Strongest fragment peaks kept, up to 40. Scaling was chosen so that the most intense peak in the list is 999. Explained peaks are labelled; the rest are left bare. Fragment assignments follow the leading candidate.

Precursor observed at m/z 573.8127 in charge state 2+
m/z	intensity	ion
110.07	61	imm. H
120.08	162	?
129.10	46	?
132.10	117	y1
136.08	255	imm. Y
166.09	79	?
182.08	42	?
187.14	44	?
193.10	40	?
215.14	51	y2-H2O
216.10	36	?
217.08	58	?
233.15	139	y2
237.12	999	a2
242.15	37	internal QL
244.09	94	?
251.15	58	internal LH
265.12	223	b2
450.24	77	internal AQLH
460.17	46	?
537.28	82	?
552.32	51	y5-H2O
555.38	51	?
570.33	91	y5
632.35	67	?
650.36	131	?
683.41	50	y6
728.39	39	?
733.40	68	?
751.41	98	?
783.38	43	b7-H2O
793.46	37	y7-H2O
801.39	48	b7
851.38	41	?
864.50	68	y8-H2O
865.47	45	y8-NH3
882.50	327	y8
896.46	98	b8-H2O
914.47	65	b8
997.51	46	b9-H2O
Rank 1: TYAQLHSLTL
Certainty: secure
Modifications: none
Elemental formula: C52H83N13O16
Calculated mass: 1145.6081 Da
Intensity explained: 71%
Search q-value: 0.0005
Precursor neutral mass: 1145.611 Da
Residues whose order the peaks leave open: T1-Y2, A3-Q4, H6-S7

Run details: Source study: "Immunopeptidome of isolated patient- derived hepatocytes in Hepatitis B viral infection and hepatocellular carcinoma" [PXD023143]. The sample originates from Homo sapiens. No protease digestion was performed before the peptides were measured. The mass spectrometer used was Orbitrap Fusion Lumos, with HCD as the fragmentation method.